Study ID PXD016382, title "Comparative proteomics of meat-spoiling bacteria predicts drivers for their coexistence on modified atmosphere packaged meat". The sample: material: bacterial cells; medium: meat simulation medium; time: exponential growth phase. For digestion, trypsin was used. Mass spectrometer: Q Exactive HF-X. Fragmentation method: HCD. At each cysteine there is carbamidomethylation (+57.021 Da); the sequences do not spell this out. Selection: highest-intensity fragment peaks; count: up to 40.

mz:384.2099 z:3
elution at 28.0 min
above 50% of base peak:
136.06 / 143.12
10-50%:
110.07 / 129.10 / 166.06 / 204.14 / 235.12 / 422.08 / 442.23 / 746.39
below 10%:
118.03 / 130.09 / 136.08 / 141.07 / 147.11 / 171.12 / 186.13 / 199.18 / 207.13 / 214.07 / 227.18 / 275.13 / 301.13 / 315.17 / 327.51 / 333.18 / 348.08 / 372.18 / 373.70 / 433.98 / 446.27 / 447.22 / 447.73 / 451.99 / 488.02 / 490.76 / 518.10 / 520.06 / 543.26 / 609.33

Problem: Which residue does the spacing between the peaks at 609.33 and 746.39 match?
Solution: Observed difference: 137.06. Matching residue: histidine (H). Residue mass: 137.06.

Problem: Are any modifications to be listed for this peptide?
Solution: No modifications to list.

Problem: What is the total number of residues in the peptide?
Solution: 10 residues long.

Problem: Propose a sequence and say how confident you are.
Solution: GIPHHYLEGK
Probability: 99%

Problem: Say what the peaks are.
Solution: 110.07: Imm-H, 129.10: y1-H2O, 130.09: y1-NH3, 136.08: Imm-Y, 143.12: a2, 147.11: y1, 171.12: b2, 186.13: y2-H2O, 204.14: y2, 207.13: int PH-CO, 235.12: int PH, 275.13: int HH, 301.13: int HY, 315.17: y3-H2O, 327.51: y8^3, 333.18: y3, 372.18: int PHH, 373.70: y6^2, 442.23: y7^2, 446.27: y4, 490.76: y8^2, 543.26: int HYLE, 609.33: y5, 746.39: y6